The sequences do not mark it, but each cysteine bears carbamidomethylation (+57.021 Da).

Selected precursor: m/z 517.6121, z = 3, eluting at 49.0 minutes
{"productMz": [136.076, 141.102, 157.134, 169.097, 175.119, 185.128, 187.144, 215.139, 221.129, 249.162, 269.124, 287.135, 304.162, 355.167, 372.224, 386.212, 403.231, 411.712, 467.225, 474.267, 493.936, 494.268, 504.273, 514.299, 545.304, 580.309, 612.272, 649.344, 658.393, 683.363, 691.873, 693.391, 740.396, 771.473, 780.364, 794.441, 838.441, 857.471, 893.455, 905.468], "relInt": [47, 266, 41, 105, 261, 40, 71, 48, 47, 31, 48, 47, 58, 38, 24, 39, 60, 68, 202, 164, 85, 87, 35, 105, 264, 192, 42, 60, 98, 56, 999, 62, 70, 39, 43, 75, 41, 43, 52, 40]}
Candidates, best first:
1. APPNRDELLAAVER 99%
Mass error: -4.4 ppm; Matched intensity: 69%; Cleavages seen: 9 of 13; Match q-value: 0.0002; Protein match: Ketosteroid isomerase family protein (ksi, A0A045IUH9); Protein positions: 2-15; Species: Mycobacterium tuberculosis; Observed mass: 1549.814 Da; Order not shown by the fragments: P3-E7
Assignments: 175.119 = y1; 304.162 = y2; 403.231 = y3; 474.267 = y4; 545.304 = y5; 658.393 = y6; 771.473 = y7; 691.873 = y12^2; 740.396 = y13^2; 493.936 = y13^3; 169.097 = b2; 780.364 = b7; 893.455 = b8; 287.135 = y2-NH3; 683.363 = y12-NH3^2; 141.102 = a2; 157.134 = int(LA-CO); 185.128 = int(LA); 612.272 = int(PNRDE); 494.268 = y13^3+i

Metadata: The biological source of the sample is Mycobacterium tuberculosis TBR27. The sample: material: inner membrane domain fraction; medium: Middlebrook 7H9 with OADC. The digestion used trypsin. The mass spectrometer used for acquisition was Q Exactive.